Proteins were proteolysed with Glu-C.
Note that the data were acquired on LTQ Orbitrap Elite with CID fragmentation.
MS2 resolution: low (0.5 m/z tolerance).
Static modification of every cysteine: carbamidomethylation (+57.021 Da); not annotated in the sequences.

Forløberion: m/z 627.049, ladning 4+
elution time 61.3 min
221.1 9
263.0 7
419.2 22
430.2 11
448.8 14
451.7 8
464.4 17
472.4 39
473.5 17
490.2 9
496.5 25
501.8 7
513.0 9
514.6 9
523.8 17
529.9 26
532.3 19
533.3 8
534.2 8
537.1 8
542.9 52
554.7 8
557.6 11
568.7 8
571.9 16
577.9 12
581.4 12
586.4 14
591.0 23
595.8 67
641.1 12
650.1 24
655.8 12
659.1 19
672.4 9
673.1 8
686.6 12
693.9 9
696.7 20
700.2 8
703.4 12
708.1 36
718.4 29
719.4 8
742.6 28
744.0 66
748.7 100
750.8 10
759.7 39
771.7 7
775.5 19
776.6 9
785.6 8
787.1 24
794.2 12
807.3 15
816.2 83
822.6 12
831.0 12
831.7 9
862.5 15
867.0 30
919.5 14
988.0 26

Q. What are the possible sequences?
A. THNHPTAVSPFPGAATGSGGEIRDE (confident)

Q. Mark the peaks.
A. 263.0 = y2 | 419.2 = y3 | 532.3 = y4 | 718.4 = y6 | 775.5 = y7 | 862.5 = y8 | 919.5 = y9 | 659.1 = y14²⁺ | 490.2 = b4 | 595.8 = b11²⁺ | 672.4 = b13²⁺ | 708.1 = b14²⁺ | 472.4 = b14³⁺ | 794.2 = b16²⁺ | 822.6 = b17²⁺ | 748.7 = b23³⁺ | 533.3 = y4 M+1 | 719.4 = y6 M+1 | 776.6 = y7 M+1

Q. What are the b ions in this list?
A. b4, b11, b13, b14, b16, b17 and b23.

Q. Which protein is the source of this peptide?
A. Phosphoribosylformylglycinamidine synthase (ade3, O14228), residues 300 to 324.